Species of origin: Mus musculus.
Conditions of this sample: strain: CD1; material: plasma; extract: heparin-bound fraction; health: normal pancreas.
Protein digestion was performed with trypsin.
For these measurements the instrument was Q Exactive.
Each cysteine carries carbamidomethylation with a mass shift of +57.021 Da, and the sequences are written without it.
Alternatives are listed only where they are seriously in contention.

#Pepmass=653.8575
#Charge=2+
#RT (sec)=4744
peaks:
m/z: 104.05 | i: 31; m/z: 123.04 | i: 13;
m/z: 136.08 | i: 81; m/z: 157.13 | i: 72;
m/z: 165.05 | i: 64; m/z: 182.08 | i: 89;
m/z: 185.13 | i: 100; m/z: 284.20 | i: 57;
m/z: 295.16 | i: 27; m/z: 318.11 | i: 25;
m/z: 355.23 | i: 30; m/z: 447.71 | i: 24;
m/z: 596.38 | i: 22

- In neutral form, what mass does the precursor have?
  With 1.00728 as the proton mass, (m/z − 1.00728) × 2 = 1305.700 Da.

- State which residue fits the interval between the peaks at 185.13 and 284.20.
  A gap of 99.07 fits valine (V), residue mass 99.07.

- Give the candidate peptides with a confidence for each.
  ALVALGAVDMALY (confident)

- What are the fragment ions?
  * 104.05 = Imm-M
* 136.08 = Imm-Y
* 157.13 = a2
* 182.08 = y1
* 185.13 = b2
* 284.20 = b3
* 295.16 = y2
* 318.11 = internal DMA
* 355.23 = b4
* 596.38 = b7

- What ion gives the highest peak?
  The signal at m/z 185.13 is annotated b2: the first 2 residues (AL), charge 1+.

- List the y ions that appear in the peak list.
  y1 and y2.

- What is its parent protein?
  Complement C4-B (C4b, P01029), residues 595 to 607; the same sequence is also encoded elsewhere (other genes: 1).

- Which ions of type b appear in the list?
  b2, b3, b4 and b7.